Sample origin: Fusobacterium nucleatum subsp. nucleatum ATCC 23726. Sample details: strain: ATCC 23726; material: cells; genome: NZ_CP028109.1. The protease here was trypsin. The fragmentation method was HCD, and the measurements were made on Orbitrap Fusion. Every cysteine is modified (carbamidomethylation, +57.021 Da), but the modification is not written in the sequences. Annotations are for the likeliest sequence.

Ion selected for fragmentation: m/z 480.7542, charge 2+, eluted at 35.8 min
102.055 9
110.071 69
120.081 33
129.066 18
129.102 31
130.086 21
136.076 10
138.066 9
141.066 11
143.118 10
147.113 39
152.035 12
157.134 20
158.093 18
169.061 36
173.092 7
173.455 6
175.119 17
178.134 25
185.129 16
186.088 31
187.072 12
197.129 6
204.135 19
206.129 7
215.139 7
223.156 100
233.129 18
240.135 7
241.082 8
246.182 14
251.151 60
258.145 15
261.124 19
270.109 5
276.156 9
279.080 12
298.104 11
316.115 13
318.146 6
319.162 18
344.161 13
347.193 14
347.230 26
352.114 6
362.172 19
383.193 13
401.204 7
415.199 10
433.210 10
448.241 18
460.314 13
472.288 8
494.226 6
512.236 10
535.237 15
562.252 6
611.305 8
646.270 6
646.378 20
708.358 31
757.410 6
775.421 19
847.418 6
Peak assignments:
m/z 147.113: y1 +K
m/z 204.135: y2 +G
m/z 319.162: y3 +D
m/z 535.237: y5 +SE
m/z 847.418: y8 +ALQ
m/z 185.129: b2 +IA
m/z 129.102: y1-18
m/z 130.086: y1-17
m/z 646.270: y6-17
m/z 157.134: a2
m/z 102.055: E immonium
Peptide: IALQSEDGK
Assignment confidence: fairly confident, 95%
Chemical formula: C40H69N11O16 | Intensity explained: 18% | Bonds covered: 6 of 8 | Residues whose order the peaks leave open: L3-Q4, S5-E6
Probably mixed in: HLPYTAEK (2+, m/z 479.75): b2 251.151, y2 276.156, y3 347.193, y4 448.241, y5 611.305, y6 708.358